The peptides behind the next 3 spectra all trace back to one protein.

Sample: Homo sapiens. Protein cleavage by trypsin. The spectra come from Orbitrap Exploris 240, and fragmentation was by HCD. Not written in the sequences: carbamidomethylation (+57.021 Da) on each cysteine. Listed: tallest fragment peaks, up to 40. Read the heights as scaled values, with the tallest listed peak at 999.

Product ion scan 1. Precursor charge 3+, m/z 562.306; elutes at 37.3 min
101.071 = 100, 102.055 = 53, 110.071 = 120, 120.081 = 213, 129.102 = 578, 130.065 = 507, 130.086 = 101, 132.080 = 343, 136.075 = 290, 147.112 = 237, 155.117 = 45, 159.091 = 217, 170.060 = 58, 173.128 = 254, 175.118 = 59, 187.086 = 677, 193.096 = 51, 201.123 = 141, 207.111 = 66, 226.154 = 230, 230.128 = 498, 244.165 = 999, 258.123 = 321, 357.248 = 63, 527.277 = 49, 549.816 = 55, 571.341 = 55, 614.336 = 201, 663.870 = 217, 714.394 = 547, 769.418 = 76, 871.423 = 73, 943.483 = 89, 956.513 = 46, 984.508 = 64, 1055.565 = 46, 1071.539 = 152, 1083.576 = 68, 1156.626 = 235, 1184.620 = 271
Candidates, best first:
#1 AWTVEQLRSEQLPK - 99%
Fragment annotation:
- y2, 244.165
- y1-H2O, 129.102
- y12 2+, 714.394
- a2, 230.128
- b2, 258.123
- internal TV-CO, 173.128
- y1, 147.112
- y2-H2O, 226.154
- imm W, 159.091
- y11 2+, 663.870
- y10 2+, 614.336
- internal TV, 201.123
- y1-NH3, 130.086
- imm Q, 101.071
- y3, 357.248
- y9 2+, 549.816
- imm E, 102.055
- b9-H2O 2+, 527.277

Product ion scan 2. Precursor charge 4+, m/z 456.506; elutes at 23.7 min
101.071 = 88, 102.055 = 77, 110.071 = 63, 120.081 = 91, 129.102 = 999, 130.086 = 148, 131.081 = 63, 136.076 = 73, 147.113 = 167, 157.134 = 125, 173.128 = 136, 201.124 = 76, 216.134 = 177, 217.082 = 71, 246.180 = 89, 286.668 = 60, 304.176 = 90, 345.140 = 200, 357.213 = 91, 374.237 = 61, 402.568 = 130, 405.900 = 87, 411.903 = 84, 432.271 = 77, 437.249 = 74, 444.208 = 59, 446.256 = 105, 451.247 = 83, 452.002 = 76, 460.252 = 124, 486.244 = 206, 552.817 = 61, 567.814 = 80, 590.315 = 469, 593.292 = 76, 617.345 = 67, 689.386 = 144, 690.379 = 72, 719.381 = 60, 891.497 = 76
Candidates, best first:
#1 RFKGTESISKVSEQVK - 99%
Fragment annotation:
- y1-H2O, 129.102
- y5, 590.315
- internal SEQ, 345.140
- internal SK, 216.134
- y1, 147.113
- y1-NH3, 130.086
- y6, 689.386
- internal SI-CO, 173.128
- b8 2+, 460.252
- y3-NH3, 357.213
- imm F, 120.081
- b2, 304.176
- y2, 246.180
- imm Q, 101.071
- b11 3+, 411.903
- b8-H2O 2+, 451.247
- b10 2+, 567.814
- imm E, 102.055
- b3, 432.271
- prec-H2O 4+, 452.002
- internal SI, 201.124
- internal ES, 217.082
- b11 2+, 617.345
- y10 2+, 552.817
- y3, 374.237
- b5-H2O 2+, 286.668
- b6, 719.381
- internal VSEQ, 444.208

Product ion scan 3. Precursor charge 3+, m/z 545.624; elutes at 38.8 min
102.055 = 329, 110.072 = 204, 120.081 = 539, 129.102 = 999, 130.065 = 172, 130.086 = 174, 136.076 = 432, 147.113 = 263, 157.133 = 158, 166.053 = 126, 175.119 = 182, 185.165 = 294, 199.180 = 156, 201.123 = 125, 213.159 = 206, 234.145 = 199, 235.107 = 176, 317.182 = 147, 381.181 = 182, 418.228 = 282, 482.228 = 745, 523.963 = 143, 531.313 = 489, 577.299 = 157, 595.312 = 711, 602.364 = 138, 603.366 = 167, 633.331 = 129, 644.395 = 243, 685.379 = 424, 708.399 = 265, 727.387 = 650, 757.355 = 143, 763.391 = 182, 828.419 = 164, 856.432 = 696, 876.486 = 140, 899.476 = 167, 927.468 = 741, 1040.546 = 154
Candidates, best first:
#1 VIRGWDEALLTM(+15.99)SK - 99%
Fragment annotation:
- y1-H2O, 129.102
- y4, 482.228
- b8, 927.468
- y5, 595.312
- b7, 856.432
- b6, 727.387
- y5-CH4SO, 531.313
- imm E, 102.055
- a2, 185.165
- y4-CH4SO, 418.228
- y6, 708.399
- y1, 147.113
- y6-CH4SO, 644.395
- b2, 213.159
- y2, 234.145
- y3, 381.181
- y1-NH3, 130.086
- a8, 899.476
- y5-H2O, 577.299
- b9, 1040.546
- y3-CH4SO, 317.182

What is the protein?
Peptidyl-prolyl cis-trans isomerase FKBP3 (FKBP3, Q00688).

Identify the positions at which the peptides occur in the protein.
AWTVEQLRSEQLPK (9-22), RFKGTESISKVSEQVK (71-86), VIRGWDEALLTMSK (171-184).

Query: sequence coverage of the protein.
In residues: 44 of 224, or 20%.